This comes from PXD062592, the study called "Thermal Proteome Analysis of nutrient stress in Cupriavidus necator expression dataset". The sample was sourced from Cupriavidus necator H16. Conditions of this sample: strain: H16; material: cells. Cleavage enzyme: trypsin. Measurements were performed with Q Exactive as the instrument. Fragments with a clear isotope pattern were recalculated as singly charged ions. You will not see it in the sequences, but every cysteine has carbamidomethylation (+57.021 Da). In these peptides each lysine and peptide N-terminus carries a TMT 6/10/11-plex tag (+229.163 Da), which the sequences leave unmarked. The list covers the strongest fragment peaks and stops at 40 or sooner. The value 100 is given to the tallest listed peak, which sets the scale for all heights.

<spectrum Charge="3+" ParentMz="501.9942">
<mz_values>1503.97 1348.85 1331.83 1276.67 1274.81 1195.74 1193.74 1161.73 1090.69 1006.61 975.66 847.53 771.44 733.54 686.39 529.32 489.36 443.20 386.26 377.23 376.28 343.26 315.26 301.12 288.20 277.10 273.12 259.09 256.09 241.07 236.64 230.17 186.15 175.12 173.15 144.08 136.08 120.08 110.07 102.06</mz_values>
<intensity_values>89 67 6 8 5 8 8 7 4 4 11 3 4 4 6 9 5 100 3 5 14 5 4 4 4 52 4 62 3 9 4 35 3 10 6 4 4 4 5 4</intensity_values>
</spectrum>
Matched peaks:
- 376.28: y1
- 733.54: y2
- 975.66: y4
- 1090.69: y5
- 1161.73: y6
- 343.26: b1
- 529.32: b3
- 771.44: b5
- 315.26: a1
- 1503.97: p
- 102.06: immonium E
- 230.17: cleaved tag
Best hit: LADIEKK
Match probability: 85%
Elemental formula: C60[13C]12H125N12[15N]3O18; Theoretical neutral mass: 1502.9641 Da; Precursor mass error: -2.2 ppm; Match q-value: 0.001; Measured neutral mass: 1502.961 Da; Peptide ends: one end was not made by the enzyme; Order taken from the database: I4-E5